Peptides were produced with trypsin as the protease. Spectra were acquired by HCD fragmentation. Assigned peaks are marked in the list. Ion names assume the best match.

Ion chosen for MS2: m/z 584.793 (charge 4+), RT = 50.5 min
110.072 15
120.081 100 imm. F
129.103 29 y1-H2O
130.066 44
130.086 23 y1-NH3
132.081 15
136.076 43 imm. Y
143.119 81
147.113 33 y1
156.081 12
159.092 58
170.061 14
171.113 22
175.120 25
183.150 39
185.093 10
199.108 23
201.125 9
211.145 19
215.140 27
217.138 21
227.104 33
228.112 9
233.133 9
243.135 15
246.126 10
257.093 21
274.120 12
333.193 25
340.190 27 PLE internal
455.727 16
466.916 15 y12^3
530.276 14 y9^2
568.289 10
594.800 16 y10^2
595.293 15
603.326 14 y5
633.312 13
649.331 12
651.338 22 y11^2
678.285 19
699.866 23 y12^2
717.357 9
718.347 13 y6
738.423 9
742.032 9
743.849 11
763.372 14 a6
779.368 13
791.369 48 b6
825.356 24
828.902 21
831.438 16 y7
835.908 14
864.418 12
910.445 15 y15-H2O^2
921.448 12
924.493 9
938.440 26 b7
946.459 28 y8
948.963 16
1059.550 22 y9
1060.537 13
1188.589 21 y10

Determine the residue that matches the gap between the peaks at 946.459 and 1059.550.
The peaks are 113.091 apart, matching leucine or isoleucine (L/I) with residue mass 113.084.

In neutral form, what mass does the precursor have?
Neutral mass = 4 × (m/z − 1.00728) = 2335.143 Da.

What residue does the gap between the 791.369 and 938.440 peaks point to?
A residue mass of 147.068, that of phenylalanine (F), matches the observed gap of 147.071.

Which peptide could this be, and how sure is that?
INDRYEFPLELDLDRENGK
Est. probability: 0.99
Alternatives: -

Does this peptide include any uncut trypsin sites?
2, C-terminal to R4 and R15.

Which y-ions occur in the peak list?
y1, y5, y6, y7, y8, y9, y10, y11 and y12.

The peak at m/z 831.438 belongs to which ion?
The peak at m/z 831.438 belongs to y7, i.e. the last 7 residues (LDRENGK), charge 1+.

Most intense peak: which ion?
The peak at m/z 120.081 is assigned to imm. F, which represents the immonium ion of phenylalanine.